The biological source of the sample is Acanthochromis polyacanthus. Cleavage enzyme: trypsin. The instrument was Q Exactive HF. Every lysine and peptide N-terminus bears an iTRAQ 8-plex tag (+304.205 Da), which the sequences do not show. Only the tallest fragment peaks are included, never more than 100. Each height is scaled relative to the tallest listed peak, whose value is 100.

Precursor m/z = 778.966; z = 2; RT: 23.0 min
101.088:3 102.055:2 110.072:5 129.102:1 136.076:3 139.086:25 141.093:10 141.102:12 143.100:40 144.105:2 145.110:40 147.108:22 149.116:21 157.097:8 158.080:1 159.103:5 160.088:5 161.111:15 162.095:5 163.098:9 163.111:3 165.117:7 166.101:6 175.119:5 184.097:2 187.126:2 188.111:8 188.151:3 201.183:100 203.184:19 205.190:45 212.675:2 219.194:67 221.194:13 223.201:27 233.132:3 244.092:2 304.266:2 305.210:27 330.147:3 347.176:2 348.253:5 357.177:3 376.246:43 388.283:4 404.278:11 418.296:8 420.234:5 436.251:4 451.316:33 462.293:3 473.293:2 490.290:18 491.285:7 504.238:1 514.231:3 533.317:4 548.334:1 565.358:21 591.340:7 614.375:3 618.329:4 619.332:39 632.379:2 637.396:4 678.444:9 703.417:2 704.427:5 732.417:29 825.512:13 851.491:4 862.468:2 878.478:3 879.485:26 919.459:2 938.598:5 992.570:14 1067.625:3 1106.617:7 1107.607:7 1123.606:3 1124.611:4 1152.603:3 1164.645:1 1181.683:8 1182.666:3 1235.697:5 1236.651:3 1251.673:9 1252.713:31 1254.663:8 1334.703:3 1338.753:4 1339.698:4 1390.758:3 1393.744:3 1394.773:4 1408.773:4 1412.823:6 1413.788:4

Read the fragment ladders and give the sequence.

The precursor m/z of 778.966 at charge 2+ translates to a neutral mass of 1555.917 Da.

y ladder as read from the C-terminus, with water plus a proton (19.018) as the base:
y1 451.316: +432.298 = K(+304.21)
y2 565.358: +114.042 = N
y3 678.444: +113.086 = L/I
y4 825.512: +147.068 = F
y5 938.598: +113.086 = L/I
y6 1067.625: +129.027 = E
y7 1181.683: +114.058 = N
Taking the last y ion from MH+ leaves 375.24 = A with the terminal +304.21

The b-ion series, read from the N-terminus, with a start of 1.007 (one proton):
b1 376.246: +375.239 = A with the terminal +304.21
b2 490.290: +114.044 = N
b3 619.332: +129.042 = E
b4 732.417: +113.085 = L/I
b5 879.485: +147.068 = F
b6 992.570: +113.085 = L/I
b7 1106.617: +114.047 = N
Between the last b ion and the whole peptide (MH+ - H2O): 432.30 = K(+304.21)

ANEIFINK, calculated mass 1555.918 Da, is the peptide that was matched. The steps do not tell L from I, so the letters chosen there are not shown by the ladders.

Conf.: firm
Peaks accounted for:
immonium E	102.055
cleaved tag	305.210
a_1	348.253
int(NEI)	357.177
b_1	376.246
y_1	451.316
a_2	462.293
b_2	490.290
y_2-NH3	548.334
y_2	565.358
y_7++	591.340
b_3	619.332
y_3	678.444
a_4	704.427
b_4	732.417
y_4	825.512
a_5	851.491
b_5-NH3	862.468
b_5	879.485
y_5	938.598
b_6	992.570
y_6	1067.625
b_7	1106.617
y_7-NH3	1164.645
y_7	1181.683